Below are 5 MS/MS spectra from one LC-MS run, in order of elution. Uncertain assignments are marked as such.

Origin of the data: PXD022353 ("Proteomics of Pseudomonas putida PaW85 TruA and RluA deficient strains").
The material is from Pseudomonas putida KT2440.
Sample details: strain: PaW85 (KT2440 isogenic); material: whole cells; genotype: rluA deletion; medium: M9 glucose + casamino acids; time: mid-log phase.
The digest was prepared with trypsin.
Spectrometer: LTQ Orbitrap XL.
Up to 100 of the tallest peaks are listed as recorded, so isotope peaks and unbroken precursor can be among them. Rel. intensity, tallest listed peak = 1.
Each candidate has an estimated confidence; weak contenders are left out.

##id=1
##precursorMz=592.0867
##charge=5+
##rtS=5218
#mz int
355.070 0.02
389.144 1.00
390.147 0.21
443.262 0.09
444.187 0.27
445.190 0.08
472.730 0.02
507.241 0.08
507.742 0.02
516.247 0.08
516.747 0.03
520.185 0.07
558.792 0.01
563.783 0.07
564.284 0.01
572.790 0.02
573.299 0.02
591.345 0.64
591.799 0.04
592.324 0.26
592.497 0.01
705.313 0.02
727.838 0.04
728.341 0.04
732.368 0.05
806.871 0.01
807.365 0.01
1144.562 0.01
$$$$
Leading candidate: no peptide assigned

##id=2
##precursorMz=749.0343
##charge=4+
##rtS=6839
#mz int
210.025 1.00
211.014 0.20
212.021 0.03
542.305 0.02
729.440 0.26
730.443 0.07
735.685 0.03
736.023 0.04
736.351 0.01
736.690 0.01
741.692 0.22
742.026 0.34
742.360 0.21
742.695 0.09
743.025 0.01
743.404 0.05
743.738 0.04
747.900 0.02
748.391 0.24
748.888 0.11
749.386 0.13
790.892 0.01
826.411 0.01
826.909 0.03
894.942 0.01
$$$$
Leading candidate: no reliable match

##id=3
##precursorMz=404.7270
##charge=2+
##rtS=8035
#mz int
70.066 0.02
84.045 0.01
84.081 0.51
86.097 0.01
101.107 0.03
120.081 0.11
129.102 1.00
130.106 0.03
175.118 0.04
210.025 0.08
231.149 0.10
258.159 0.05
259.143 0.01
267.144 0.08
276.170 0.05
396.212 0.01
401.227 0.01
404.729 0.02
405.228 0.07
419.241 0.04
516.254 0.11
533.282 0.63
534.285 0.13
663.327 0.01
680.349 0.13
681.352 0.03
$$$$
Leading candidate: KFGIGMR
P(correct): 0.75
Next best: something else (confidence 0.25)
Ion assignments:
* 84.081 = immonium K-NH3
* 86.097 = immonium L/I
* 101.107 = a1
* 120.081 = immonium F
* 175.118 = y1
* 258.159 = b2-H2O
* 259.143 = b2-NH3
* 267.144 = y5++
* 276.170 = b2
* 396.212 = precursor-NH3++
* 516.254 = y5-NH3
* 533.282 = y5
* 534.285 = y5 isotope
* 663.327 = y6-NH3
* 680.349 = y6
* 681.352 = y6 isotope

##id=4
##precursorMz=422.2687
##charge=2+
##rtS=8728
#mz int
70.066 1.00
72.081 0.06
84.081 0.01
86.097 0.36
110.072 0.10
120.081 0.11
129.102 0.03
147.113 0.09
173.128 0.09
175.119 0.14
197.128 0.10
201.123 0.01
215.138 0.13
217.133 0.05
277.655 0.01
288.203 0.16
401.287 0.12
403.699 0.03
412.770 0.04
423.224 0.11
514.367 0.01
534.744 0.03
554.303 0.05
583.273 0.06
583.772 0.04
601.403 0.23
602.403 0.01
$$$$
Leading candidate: TLDILIR
P(correct): 0.70
Next best: ITLDLLR (confidence 0.15); something else (confidence 0.15)
Ion assignments under the best match:
* 86.097 = immonium L/I
* 175.119 = y1
* 197.128 = b2-H2O
* 215.138 = b2
* 288.203 = y2
* 401.287 = y3
* 514.367 = y4

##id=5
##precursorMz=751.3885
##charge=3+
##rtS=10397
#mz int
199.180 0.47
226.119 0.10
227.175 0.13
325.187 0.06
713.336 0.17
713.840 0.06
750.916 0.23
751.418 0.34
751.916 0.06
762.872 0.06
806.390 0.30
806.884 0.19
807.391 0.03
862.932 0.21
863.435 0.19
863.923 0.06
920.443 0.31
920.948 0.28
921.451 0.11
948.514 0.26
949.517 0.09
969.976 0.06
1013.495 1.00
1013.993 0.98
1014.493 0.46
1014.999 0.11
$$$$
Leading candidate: LISVDLSVGGRLPAYC(cam)TSMGR
P(correct): 0.90
Next best: none
Mass error: -0.7 ppm
Bond coverage: 7 of 20
Ion assignments:
* 199.180 = a2
* 227.175 = b2
* 713.336 = y13++
* 713.840 = y13++ isotope
* 762.872 = y14++
* 806.390 = y15++
* 862.932 = y16++
* 863.435 = y16++ isotope
* 920.443 = y17++
* 920.948 = y17++ isotope
* 921.451 = y17++ 2nd isotope
* 969.976 = y18++
* 1013.495 = y19++
* 1013.993 = y19++ isotope
* 1014.493 = y19++ 2nd isotope
* 1014.999 = y19++ 3rd isotope